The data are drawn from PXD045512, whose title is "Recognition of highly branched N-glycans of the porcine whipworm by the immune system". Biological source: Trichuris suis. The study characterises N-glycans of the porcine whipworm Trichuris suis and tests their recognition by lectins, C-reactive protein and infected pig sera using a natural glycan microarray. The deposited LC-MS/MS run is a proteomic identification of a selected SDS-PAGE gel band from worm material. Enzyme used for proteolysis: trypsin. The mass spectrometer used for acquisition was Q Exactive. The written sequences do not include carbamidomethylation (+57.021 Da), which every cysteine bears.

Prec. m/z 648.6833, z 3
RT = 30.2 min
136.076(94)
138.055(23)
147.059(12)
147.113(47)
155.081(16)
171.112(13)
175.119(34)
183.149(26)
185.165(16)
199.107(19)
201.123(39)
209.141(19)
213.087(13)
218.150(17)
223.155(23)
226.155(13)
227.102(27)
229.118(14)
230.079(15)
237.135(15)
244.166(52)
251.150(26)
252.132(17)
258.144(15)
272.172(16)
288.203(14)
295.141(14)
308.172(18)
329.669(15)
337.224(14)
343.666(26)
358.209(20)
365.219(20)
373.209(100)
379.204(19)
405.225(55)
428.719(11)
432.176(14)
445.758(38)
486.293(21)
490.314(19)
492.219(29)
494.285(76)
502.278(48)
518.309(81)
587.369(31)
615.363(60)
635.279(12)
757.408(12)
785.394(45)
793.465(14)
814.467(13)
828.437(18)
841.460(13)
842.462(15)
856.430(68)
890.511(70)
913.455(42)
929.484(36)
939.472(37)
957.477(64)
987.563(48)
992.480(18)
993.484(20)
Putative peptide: DGYRPPVATPPGIHIPEK - high, 99%
Mods: none
Monoisotopic mass: 1943.0265 Da
Precursor mass error: +0.8 ppm
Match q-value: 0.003
Precursor neutral mass: 1943.028 Da
Order not fixed by the main ion series: D1-R4, G12-H14, P16-E17
Peak assignments: 147.113: y1 | 373.209: y3 | 486.293: y4 | 793.465: y7 | 890.511: y8 | 445.758: y8 2+ | 987.563: y9 | 494.285: y9 2+ | 492.219: b4 | 295.141: b5 2+ | 343.666: b6 2+ | 785.394: b7 | 856.430: b8 | 428.719: b8 2+ | 957.477: b9 | 258.144: y2-H2O | 939.472: b9-H2O | 828.437: a8 | 929.484: a9 | 155.081: int(PG) | 171.112: int(VA) | 199.107: int(TP) | 223.155: int(IH-CO) | 227.102: int(PE) | 251.150: int(IH) | 252.132: int(PPG) | 308.172: int(GIH) | 365.219: int(PPVA) | 405.225: int(PGIH) | 502.278: int(PPGIH) | 518.309: int(PGIHI) | 615.363: int(PPGIHI) | 136.076: Imm-Y